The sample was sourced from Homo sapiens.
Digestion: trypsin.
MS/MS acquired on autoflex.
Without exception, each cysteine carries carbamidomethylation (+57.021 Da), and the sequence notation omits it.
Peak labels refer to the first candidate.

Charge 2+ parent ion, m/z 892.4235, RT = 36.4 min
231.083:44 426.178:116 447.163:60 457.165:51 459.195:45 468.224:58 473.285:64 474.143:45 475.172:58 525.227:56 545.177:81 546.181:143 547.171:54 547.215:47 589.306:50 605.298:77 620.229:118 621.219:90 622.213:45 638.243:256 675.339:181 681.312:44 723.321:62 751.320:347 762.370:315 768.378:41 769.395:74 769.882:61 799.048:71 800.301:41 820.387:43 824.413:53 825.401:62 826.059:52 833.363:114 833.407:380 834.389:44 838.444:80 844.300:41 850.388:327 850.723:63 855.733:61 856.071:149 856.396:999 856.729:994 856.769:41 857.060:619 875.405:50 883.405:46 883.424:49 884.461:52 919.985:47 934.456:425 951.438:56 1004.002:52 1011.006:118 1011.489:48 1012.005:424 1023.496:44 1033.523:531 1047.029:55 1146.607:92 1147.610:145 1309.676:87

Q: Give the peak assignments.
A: y4+ = 473.285, y6+ +SD = 675.339, y7+ +S = 762.370, y8+ +A = 833.407, y9+ +T = 934.456, y10+ +V = 1033.523, y11+ +I = 1146.607, y12+ +Y = 1309.676, y15++ +DSQ = 820.387, b5+ = 475.172, b6+ +Y = 638.243, b7+ +I = 751.320, b8+ +V = 850.388, b9+ +T = 951.438, b5-H2O+ = 457.165, b6-H2O+ = 620.229, b6-NH3+ = 621.219, b8-NH3+ = 833.363, precursor-H2O++ = 883.424

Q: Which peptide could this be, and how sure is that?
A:
* SGDSQYIVTASSDNLAR	almost certain, 99%

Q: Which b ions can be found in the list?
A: b5, b6, b7, b8 and b9.

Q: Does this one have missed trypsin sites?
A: No site was missed.